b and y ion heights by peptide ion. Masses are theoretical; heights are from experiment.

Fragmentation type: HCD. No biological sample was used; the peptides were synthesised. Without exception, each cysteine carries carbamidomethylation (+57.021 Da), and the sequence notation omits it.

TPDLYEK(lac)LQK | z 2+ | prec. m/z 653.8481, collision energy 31
147.113: 999 y1, 199.108: 537 b2, 275.171: 137 y2, 314.135: 758 b3, 388.255: 171 y3, 427.219: 341 b4, 440.742: 44 y6(2+), 497.284: 156 y7(2+), 588.372: 154 y4, 603.324: 579 y9(2+),
717.414: 222 y5, 719.325: 64 b6, 880.477: 709 y6, 993.562: 177 y7, 1032.525: 21 b8, 1108.589: 245 y8, 1160.583: 58 b9

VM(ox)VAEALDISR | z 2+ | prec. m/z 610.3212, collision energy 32
175.119: 175 y1, 247.111: 858 b2, 262.151: 143 y2, 346.180: 401 b3, 375.235: 251 y3, 402.217: 7 y7(2+), 417.217: 61 b4, 546.259: 31 b5, 560.787: 14 y10(2+), 603.346: 143 y5,
674.383: 248 y6, 803.426: 272 y7, 845.407: 27 b8, 874.463: 877 y8, 973.531: 999 y9, 1120.567: 17 y10

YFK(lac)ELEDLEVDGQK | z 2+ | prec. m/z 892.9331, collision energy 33
147.113: 335 y1, 311.139: 207 b2, 332.193: 924 y3, 447.220: 670 y4, 511.255: 999 b3, 546.288: 465 y5, 573.288: 74 y10(2+), 640.298: 191 b4, 675.331: 354 y6, 753.382: 85 b5,
788.415: 278 y7, 903.442: 393 y8, 1032.484: 502 y9, 1110.535: 788 b8, 1145.568: 505 y10, 1274.611: 408 y11, 1474.727: 197 y12

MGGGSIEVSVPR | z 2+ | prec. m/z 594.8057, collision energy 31
175.119: 600 y1, 189.069: 303 b2, 246.091: 185 b3, 272.172: 416 y2, 303.112: 163 b4, 371.240: 165 y3, 390.144: 127 b5, 458.272: 573 y4, 503.228: 75 b6, 557.341: 538 y5,
632.271: 20 b7, 686.383: 999 y6, 731.339: 82 b8, 799.467: 510 y7, 886.499: 300 y8, 943.521: 87 y9, 1000.542: 378 y10, 1057.564: 729 y11

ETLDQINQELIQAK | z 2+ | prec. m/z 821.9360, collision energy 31
147.113: 318 y1, 218.150: 481 y2, 231.098: 408 b2, 344.182: 54 b3, 346.208: 835 y3, 459.209: 199 b4, 459.293: 569 y4, 572.377: 347 y5, 587.267: 115 b5, 592.835: 3 y10(2+),
650.349: 40 y11(2+), 700.351: 58 b6, 701.419: 258 y6, 814.394: 18 b7, 829.478: 187 y7, 942.453: 47 b8, 943.521: 999 y8, 1056.605: 478 y9, 1071.495: 41 b9, 1184.663: 159 y10,
1299.690: 271 y11, 1412.774: 52 y12, 1513.822: 3 y13

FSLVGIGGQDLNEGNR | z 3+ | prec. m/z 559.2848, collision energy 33
175.119: 247 y1, 235.108: 129 b2, 289.162: 43 y2, 346.183: 445 y3, 348.192: 136 b3, 351.680: 14 y6(2+), 447.260: 58 b4, 473.223: 30 y8(2+), 475.226: 310 y4, 504.282: 98 b5,
589.269: 999 y5, 617.366: 59 b6, 702.353: 363 y6, 817.380: 503 y7, 974.494: 50 b10, 1002.460: 56 y9, 1059.481: 261 y10, 1229.587: 42 y12

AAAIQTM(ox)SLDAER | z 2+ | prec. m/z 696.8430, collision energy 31
143.081: 437 b2, 175.119: 333 y1, 214.119: 999 b3, 304.162: 35 y2, 327.203: 250 b4, 375.199: 237 y3, 455.261: 56 b5, 490.226: 228 y4, 590.287: 25 y10(2+), 603.310: 80 y5,
690.342: 272 y6, 837.377: 220 y7, 938.425: 591 y8, 1066.483: 344 y9, 1179.567: 80 y10

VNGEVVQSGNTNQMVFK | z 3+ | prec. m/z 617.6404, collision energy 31
147.113: 999 y1, 197.128: 239 y3(2+), 214.119: 437 b2, 271.140: 91 b3, 294.181: 521 y2, 393.250: 318 y3, 400.183: 976 b4, 499.251: 724 b5, 524.290: 256 y4, 563.271: 11 y10(2+),
598.320: 175 b6, 627.301: 97 y11(2+), 652.349: 160 y5, 726.369: 187 y13(2+), 726.378: 187 b7, 766.392: 290 y6, 819.401: 118 y15(2+), 867.439: 112 y7, 981.482: 133 y8, 984.474: 53 b10,
1038.504: 83 y9, 1125.536: 302 y10, 1253.594: 112 y11, 1327.624: 54 b13, 1352.663: 7 y12

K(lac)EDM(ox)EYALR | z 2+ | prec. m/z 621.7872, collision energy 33
175.119: 999 y1, 288.203: 88 y2, 330.166: 252 b2, 445.193: 163 b3, 592.228: 54 b4

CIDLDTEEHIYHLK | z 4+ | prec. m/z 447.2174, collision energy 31
147.113: 728 y1, 260.197: 347 y2, 270.826: 36 y6(3+), 274.122: 288 b2, 280.663: 33 y4(2+), 337.205: 83 y5(2+), 389.149: 999 b3, 397.256: 95 y3, 405.735: 115 y6(2+), 470.256: 249 y7(2+),
502.233: 268 b4, 534.777: 69 y8(2+), 560.319: 263 y4, 585.301: 270 y9(2+), 617.260: 59 b5, 642.815: 194 y10(2+), 673.403: 90 y5, 699.357: 19 y11(2+), 718.308: 7 b6, 810.462: 49 y6,
939.505: 75 y7

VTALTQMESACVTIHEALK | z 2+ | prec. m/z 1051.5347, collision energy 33
147.113: 410 y1, 201.123: 124 b2, 260.197: 209 y2, 272.160: 324 b3, 460.277: 243 y4, 597.336: 759 y5, 710.420: 183 y6, 745.391: 165 b7, 811.467: 310 y7, 859.416: 181 y15(2+),
1070.566: 375 y9, 1141.603: 464 y10, 1228.635: 999 y11, 1357.678: 681 y12, 1488.719: 680 y13, 1616.777: 285 y14, 1717.825: 330 y15